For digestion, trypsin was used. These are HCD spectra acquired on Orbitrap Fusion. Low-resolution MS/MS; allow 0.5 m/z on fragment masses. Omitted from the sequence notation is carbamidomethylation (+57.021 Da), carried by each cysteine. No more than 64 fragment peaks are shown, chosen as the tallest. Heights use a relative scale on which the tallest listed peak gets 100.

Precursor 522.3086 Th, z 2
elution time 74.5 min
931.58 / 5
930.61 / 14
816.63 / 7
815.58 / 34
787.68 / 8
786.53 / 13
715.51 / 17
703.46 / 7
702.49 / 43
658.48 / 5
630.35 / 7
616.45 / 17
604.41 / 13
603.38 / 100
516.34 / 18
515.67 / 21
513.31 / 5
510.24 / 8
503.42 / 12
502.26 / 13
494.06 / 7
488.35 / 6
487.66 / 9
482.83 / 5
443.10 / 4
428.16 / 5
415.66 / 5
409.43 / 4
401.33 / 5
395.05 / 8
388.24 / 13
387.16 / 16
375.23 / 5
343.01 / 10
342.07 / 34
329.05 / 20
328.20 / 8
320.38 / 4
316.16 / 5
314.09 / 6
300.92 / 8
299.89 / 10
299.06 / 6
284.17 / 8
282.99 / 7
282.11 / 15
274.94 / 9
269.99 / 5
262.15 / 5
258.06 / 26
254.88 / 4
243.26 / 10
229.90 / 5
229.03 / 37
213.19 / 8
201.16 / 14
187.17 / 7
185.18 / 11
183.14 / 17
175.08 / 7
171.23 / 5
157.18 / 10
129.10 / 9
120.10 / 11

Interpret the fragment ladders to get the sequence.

The uncharged mass of the precursor at m/z 522.3086 (2+) is 1042.603 Da.

y ladder (C-terminus first), start = water + proton (19.018):
y1 175.08: +156.06 = R
y3 387.16: +212.08 = a gap that fits D + P, or L/I + V (order open)
y4 502.26: +115.10 = D
y5 603.38: +101.12 = T
y6 702.49: +99.11 = V
y7 815.58: +113.09 = L/I
y8 930.61: +115.03 = D
Spacing between the final y ion and MH+: 113.00 = L/I

b series (read from the N-terminus; start 1.007, a proton):
b2 229.03: +228.02 = a gap that fits D + L/I, or E + V, or M + P, or N + N (order open)
b3 342.07: +113.04 = L/I

Reading, N- to C-terminus: LDLVTD{212.08}R (unresolved stretches are given as masses). L = Leu or Ile.

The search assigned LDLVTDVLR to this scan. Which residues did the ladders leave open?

VL accounts for the 212.08 gap (calc. 212.152).
Calculated mass 1042.602 Da; observed 1042.603 Da.

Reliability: 0.99
What each peak is: {"157.18": "y1-H2O", "175.08": "y1", "201.16": "a2", "229.03": "b2", "314.09": "a3", "342.07": "b3", "387.16": "y3", "502.26": "y4", "513.31": "p-H2O^2+", "603.38": "y5", "604.41": "y5 isotope", "702.49": "y6", "703.46": "y6 isotope", "815.58": "y7", "816.63": "y7 isotope", "930.61": "y8", "931.58": "y8 isotope"}